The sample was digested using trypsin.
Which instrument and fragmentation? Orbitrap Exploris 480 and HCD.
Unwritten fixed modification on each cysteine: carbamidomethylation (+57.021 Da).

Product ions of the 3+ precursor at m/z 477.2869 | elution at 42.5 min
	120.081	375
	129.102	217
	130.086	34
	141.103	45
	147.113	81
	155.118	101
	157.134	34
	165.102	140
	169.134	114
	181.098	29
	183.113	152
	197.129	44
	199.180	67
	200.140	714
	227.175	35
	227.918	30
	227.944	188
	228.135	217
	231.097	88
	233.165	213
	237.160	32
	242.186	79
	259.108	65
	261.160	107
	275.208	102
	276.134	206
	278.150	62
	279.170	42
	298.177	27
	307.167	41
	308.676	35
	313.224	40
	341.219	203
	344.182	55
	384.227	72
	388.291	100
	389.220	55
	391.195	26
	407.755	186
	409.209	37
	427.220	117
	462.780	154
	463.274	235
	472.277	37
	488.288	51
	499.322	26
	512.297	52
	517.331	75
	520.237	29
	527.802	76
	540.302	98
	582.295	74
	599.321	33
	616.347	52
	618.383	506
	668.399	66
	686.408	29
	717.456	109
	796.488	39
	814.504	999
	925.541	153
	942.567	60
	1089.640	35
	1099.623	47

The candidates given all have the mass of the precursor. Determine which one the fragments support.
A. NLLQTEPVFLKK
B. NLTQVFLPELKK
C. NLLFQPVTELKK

Selected: C, NLLFQPVTELKK.

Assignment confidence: 99%
Annotation:
imm(F) 120.081
y(1)-H2O 129.102
y(1)-NH3 130.086
y(1) 147.113
PV-CO internal 169.134
PV internal 197.129
LL-CO internal 199.180
a(2) 200.140
LL internal 227.175
b(2) 228.135
TE internal 231.097
LF-CO internal 233.165
LK internal 242.186
LF internal 261.160
y(2) 275.208
FQ internal 276.134
PVT internal 298.177
a(3) 313.224
b(3) 341.219
TEL internal 344.182
y(3) 388.291
LFQ internal 389.220
y(7)^2 407.755
PVTE internal 427.220
y(8)-H2O^2 462.780
y(8)-NH3^2 463.274
TELK internal 472.277
b(4) 488.288
y(4)-H2O 499.322
y(4) 517.331
PVTEL internal 540.302
b(5)-NH3 599.321
b(5) 616.347
y(5) 618.383
PVTELK internal 668.399
y(6) 717.456
y(7)-H2O 796.488
y(7) 814.504
y(8)-NH3 925.541
y(8) 942.567
y(9) 1089.640